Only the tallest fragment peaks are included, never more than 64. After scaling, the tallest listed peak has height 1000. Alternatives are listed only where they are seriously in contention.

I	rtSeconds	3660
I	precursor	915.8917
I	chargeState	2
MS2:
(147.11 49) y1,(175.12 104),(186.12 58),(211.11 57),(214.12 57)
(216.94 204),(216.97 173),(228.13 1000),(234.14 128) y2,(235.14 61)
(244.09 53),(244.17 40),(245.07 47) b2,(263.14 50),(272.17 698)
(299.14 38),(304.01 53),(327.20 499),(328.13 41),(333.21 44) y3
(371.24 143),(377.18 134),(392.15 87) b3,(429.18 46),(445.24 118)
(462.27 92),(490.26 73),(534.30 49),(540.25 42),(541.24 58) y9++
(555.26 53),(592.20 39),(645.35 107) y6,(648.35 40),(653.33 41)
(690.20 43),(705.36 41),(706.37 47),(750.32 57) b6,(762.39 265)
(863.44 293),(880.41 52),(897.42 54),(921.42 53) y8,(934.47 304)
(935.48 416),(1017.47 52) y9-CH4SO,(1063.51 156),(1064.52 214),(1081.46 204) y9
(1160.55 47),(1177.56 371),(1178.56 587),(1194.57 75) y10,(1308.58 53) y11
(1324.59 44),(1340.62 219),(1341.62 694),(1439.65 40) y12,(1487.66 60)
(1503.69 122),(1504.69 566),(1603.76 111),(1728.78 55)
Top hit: EDFMNIC(+57.02)M(+15.99)EPNTVSK
P(correct): 90%
Molecular formula: C75H119N19O28S3; Calculated mass: 1829.7634 Da; Error: +3.0 ppm; Matched intensity: 11%; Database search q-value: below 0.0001; Residues whose order the peaks leave open: E1-D2, M8-E9, P10-T12
Probably co-isolated: INVYYNEATGGNYVPR, 2+, precursor 915.44. Ions: 175.12 [y1] | 228.13 [b2] | 272.17 [y2] | 327.20 [b3] | 371.24 [y3] | 534.30 [y4] | 653.33 [b5] | 762.39 [y7] | 863.44 [y8] | 934.47 [y9] | 1063.51 [y10] | 1177.56 [y11] | 1340.62 [y12] | 1503.69 [y13]

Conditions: The specimen is from Bos taurus. Experimental condition: material: hypothalamic arcuate nucleus. Digestion protease: trypsin. The measurements used Q Exactive HF as the mass spectrometer and HCD for fragmentation.